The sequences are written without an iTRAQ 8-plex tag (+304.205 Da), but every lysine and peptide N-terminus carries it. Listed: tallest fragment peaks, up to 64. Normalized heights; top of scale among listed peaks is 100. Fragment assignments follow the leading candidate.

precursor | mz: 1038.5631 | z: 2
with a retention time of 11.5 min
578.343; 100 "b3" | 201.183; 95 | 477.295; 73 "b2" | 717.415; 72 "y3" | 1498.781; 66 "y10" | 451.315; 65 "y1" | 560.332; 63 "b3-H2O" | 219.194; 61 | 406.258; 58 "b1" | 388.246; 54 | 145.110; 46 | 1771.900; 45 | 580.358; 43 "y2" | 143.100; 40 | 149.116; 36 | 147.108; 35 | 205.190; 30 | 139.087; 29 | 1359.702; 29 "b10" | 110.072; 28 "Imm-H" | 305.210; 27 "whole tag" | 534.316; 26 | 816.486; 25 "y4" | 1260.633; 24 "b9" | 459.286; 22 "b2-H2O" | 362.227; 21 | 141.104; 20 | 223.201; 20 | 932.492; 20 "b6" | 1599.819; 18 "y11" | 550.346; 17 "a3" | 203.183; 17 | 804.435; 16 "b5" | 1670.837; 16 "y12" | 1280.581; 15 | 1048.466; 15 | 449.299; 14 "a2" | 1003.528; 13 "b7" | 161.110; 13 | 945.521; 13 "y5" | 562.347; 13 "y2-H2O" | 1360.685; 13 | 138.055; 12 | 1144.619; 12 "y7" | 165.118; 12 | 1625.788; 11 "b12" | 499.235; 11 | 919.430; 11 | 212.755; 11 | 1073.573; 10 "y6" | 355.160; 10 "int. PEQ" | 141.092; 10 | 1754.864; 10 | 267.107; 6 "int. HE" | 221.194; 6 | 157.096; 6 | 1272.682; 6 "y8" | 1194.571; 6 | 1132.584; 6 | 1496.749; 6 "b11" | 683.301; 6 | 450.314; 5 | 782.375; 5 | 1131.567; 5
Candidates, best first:
* TATPEQAQEVHEK	confident
Matched intensity: 54% | Bond coverage: 11 of 12 | From protein: Triosephosphate isomerase (A0A3Q1FIP2) | Residues: 175-187 | Stretches of unproven order: P4-E5

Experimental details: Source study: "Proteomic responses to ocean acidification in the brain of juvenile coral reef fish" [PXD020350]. Material from Acanthochromis polyacanthus was analysed. Recorded for this sample: material: whole brain; time: juvenile, 5 weeks old; extract: protein, tryptic peptides, SCX fractionated; mixed channels: control and elevated CO2 (short-term, long-term, inter-generational) for sensitive and tolerant parental phenotypes. The sample was digested using trypsin. Mass spectrometer: Q Exactive HF.